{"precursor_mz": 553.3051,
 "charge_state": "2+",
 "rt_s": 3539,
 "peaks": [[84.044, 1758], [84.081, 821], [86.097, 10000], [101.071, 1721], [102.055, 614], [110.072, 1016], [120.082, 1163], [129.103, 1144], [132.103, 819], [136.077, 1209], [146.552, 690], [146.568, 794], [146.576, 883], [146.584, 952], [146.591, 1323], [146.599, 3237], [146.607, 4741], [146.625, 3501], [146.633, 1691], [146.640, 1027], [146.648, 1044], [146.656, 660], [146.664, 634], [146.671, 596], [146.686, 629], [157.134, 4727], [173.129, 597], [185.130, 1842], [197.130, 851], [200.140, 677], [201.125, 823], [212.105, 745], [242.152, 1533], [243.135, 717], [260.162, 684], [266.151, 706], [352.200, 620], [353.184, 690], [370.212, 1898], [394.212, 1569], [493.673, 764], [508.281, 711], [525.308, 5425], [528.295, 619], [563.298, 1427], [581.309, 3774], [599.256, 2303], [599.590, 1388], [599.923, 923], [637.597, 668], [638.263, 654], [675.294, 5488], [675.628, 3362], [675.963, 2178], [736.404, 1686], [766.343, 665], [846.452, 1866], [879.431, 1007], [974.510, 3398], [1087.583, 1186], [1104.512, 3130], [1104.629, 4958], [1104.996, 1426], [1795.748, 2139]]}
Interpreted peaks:
ion	m/z
y1	132.103
y2	260.162
y5	525.308
y7	736.404
b2	242.152
b3	370.212
b5	581.309
b8	846.452
b9	974.510
y2-NH3	243.135
y5-NH3	508.281
b3-H2O	352.200
b3-NH3	353.184
b5-H2O	563.298
a1	101.071
internal-PPA	266.151
internal-PPAQ	394.212
imm Q-NH3	84.044
imm L/I	86.097
Sequences that fit:
#1 QLQPNPPAQL, 0.99
Mods: none
Molecular formula: C49H80N14O15
Backbone bonds with an ion: 5 of 9
Protein match: [F-actin]-monooxygenase MICAL1 (MICAL1, Q8TDZ2)
Taxon: Homo sapiens
Residues the ladder does not order: Q1-L2, P4-N5, P6-A8

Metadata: The sample was prepared from Homo sapiens. Sample details: run type: fraction series; strain: SK-N-MC expressing HLA-A*02:01; material: cells; health: Ewing sarcoma; treatment: untreated; extract: HLA class I peptides (bb7.2 immunoprecipitation); fraction: 5. The peptides went into the measurement without being digested by a protease. The peptides were measured on Orbitrap Fusion.